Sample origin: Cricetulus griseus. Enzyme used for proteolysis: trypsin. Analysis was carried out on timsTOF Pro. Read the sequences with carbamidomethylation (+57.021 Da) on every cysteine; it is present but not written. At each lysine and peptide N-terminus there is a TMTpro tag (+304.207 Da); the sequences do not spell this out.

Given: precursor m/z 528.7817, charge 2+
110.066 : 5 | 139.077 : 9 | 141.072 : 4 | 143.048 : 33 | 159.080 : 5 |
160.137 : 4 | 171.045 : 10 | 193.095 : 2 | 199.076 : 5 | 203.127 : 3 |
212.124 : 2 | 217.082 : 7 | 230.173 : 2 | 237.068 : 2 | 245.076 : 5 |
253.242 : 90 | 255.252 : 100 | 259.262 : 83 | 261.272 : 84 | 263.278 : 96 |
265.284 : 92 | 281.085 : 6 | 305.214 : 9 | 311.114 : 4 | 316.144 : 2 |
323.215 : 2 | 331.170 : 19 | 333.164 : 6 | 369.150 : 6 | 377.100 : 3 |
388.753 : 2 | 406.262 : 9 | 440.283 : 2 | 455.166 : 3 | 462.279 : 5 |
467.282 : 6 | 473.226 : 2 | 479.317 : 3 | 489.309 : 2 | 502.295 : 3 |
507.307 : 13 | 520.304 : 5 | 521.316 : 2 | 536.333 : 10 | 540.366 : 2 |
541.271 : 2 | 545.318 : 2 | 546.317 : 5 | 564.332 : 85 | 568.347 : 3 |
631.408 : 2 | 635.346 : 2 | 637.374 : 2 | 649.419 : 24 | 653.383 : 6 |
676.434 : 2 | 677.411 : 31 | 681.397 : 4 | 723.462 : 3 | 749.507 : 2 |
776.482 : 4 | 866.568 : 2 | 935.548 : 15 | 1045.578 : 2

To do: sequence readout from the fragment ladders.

Since the precursor at m/z 528.7817 has charge 2+, its neutral mass is 1055.549 Da.

The b series goes from the N-terminus, and its starting value is a proton (1.007):
b1 406.262: +405.255 = T with the terminal +304.21
b2 507.307: +101.045 = T
b3 564.332: +57.025 = G
b4 677.411: +113.079 = L/I
b5 776.482: +99.071 = V
Last b ion to MH+ minus water: 262.06 = perhaps D + M(+15.99), or M + M (order unknown)

What the steps support is TTGLV[gap 262.06]; they leave the rest open. Mass does not tell L from I, so L stands for either.

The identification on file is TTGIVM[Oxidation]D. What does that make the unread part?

The gap of 262.06 is M[Oxidation]D, calculated 262.062.
Its calculated mass is 1055.549 Da, and the precursor gives 1055.549.

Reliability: strong, 95%
Peak annotations:
y_2-64	217.082
y_2	281.085
intact tag	305.214
b_1	406.262
a_2	479.317
b_2-18	489.309
b_2	507.307
a_3	536.333
b_3-18	546.317
b_3	564.332
a_4	649.419
b_4	677.411
b_5	776.482